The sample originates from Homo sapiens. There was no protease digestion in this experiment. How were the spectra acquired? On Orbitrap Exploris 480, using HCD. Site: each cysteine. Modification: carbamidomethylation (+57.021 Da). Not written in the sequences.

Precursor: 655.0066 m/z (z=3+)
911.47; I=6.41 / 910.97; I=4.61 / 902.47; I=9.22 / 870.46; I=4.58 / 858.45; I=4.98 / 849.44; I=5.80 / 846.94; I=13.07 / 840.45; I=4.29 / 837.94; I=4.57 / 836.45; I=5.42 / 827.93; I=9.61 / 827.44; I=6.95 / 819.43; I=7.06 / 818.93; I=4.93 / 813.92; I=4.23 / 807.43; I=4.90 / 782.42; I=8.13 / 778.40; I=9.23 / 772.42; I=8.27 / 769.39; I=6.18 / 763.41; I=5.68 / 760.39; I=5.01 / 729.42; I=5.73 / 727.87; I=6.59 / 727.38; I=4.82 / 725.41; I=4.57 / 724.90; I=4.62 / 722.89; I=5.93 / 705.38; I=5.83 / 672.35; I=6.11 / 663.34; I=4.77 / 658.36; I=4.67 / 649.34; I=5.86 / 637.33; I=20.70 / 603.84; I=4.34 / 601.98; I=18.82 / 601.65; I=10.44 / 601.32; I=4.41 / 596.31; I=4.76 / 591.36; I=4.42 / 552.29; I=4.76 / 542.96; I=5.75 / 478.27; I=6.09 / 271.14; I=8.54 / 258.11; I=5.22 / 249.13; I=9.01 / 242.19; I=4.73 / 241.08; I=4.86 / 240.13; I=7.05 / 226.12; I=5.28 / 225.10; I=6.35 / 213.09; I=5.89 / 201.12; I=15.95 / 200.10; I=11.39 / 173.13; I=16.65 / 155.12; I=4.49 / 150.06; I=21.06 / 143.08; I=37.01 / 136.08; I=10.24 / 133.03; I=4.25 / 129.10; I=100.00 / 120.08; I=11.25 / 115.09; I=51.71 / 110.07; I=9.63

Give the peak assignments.
mz,ion
115.09,a2
143.08,b2
150.06,y1
846.94,y14^2+
902.47,y15-17^2+
249.13,y2
271.14,b3
782.42,y13^2+
911.47,y15^2+ iso1
478.27,y4
649.34,parent-17^3+
849.44,y7
807.43,b14^2+
724.90,y12^2+
910.97,y15^2+
837.94,y14-18^2+
591.36,y5
603.84,y10^2+

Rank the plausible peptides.
AAQEDLEKTKEELKTVM
Confidence: 99%